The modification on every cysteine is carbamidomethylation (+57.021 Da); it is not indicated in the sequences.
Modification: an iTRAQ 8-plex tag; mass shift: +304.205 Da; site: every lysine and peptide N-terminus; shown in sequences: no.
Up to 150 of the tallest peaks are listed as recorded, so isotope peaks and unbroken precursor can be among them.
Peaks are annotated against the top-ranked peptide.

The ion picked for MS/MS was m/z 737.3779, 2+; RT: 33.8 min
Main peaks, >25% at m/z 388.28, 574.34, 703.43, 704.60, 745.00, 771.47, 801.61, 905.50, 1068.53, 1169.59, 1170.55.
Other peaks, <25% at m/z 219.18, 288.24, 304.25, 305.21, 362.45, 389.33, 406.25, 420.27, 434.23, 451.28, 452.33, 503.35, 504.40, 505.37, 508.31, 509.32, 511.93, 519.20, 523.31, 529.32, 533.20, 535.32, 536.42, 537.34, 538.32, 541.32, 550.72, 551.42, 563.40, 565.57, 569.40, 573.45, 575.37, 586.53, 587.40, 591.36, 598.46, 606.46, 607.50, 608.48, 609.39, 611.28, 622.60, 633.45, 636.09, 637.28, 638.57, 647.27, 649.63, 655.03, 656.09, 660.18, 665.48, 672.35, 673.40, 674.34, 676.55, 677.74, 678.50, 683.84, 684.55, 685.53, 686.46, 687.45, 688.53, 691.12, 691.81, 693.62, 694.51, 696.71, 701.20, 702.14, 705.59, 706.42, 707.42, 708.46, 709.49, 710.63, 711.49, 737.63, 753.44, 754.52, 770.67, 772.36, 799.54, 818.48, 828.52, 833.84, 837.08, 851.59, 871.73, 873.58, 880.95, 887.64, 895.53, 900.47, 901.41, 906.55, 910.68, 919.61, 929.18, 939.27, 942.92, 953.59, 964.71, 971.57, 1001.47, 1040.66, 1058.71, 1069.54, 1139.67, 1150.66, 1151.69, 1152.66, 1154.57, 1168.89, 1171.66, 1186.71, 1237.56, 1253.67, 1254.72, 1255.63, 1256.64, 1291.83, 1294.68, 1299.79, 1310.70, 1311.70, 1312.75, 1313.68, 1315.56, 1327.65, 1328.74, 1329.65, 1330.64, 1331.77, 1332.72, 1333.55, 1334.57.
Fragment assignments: 288.24 = y2 +LR | 503.35 = y4 +SQ | 574.34 = y5 +A | 703.43 = y6 +E | 818.48 = y7 +D | 905.50 = y8 +S | 1068.53 = y9 +Y | 406.25 = b1 +T | 569.40 = b2 +Y | 771.47 = b4 +SD | 900.47 = b5 +E | 971.57 = b6 +A | 551.42 = b2-H2O | 753.44 = b4-H2O | 953.59 = b6-H2O | 1169.59 = b8-NH3 | 541.32 = a2 | 504.40 = y4+i | 575.37 = y5+i | 704.60 = y6+i | 754.52 = b4-H2O+i | 772.36 = b4+i | 901.41 = b5+i | 906.55 = y8+i | 1069.54 = y9+i | 1170.55 = b8-NH3+i
ID: TYSDEASQLR, almost certain
Calculated mass: 1472.7414 Da
Precursor mass error: -0.1 ppm
Matched intensity: 43%
Cleavages seen: 7 of 9
From protein: Rab11 family-interacting protein 5 (Rab11fip5, A0A0G2K1W1)
Position in protein: 305-314
Observed mass: 1472.741 Da
Order not shown by the fragments: S7-Q8, L9-R10

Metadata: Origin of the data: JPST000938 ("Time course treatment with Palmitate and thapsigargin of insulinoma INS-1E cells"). The sample analysed here came from Rattus rattus. The sample: material: INS-1E insulinoma cells; strain: INS-1E. Digestion of the proteins employed trypsin. Instrument: LTQ Orbitrap Velos; fragmentation: CID. Fragment masses are of low resolution, good to about 0.5 m/z.